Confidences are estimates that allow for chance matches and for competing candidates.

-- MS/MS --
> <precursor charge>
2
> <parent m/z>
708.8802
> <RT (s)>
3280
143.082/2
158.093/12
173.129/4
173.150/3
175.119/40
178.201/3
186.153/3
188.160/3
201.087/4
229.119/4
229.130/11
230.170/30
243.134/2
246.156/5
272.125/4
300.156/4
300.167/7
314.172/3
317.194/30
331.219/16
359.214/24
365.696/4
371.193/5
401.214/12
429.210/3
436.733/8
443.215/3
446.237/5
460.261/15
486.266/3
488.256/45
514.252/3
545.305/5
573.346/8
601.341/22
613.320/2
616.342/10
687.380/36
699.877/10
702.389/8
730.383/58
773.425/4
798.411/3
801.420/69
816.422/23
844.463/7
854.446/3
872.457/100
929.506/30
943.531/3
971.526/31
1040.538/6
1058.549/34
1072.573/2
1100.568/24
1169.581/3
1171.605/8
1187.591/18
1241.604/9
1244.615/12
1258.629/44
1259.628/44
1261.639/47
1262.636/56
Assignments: 175.12 = y1 +R | 246.16 = y2 +A | 317.19 = y3 +A | 446.24 = y4 +E | 545.31 = y5 +V | 616.34 = y6 +A | 687.38 = y7 +A | 816.42 = y8 +E | 929.51 = y9 +I | 1058.55 = y10 +E | 359.21 = b1 +(+229.16)-E | 488.26 = b2 +E | 601.34 = b3 +I | 730.38 = b4 +E | 801.42 = b5 +A | 872.46 = b6 +A | 971.53 = b7 +V | 1100.57 = b8 +E | 1171.61 = b9 +A | 158.09 = y1-NH3 | 229.13 = y2-NH3 | 300.17 = y3-NH3 | 429.21 = y4-NH3 | 798.41 = y8-H2O | 1040.54 = y10-H2O | 854.45 = b6-H2O | 331.22 = a1 | 460.26 = a2 | 573.35 = a3 | 702.39 = a4 | 773.43 = a5 | 844.46 = a6 | 943.53 = a7 | 1072.57 = a8 | 699.88 = precursor-H2O^2+ | 143.08 = int AA | 201.09 = int EA | 229.12 = int VE | 243.13 = int EI | 272.13 = int EAA | 300.16 = int AVE | 314.17 = int IEA | 371.19 = int EAAV | 443.22 = int EIEA | 230.17 = cleaved tag
Candidate sequences:
* (+229.16)-EEIEAAVEAAR, 0.99
Mods: a TMT 6/10/11-plex tag on the N-terminus
Elemental formula: C57[13C]4H102N15[15N]O22
Calculated mass: 1415.7459 Da
Mass error: -0.0 ppm
Bonds covered: 10 of 10
Protein match: 2-aminomuconic semialdehyde dehydrogenase (Aldh8a1, Q8BH00)
Protein positions: 45-55
Precursor neutral mass: 1415.746 Da
Residues the ladder does not order: none

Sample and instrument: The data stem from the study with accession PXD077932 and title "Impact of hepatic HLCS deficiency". Biological source: Mus musculus. Recorded for this sample: run type: fraction series; material: liver; genotype: Hlcs floxed; time: 24 h fasted; tmt mix: eGFP-injected control and iCre-injected Hlcs liver knockout; fraction: 5. Digested with trypsin. Instrument: Orbitrap Fusion Lumos; fragmentation: HCD.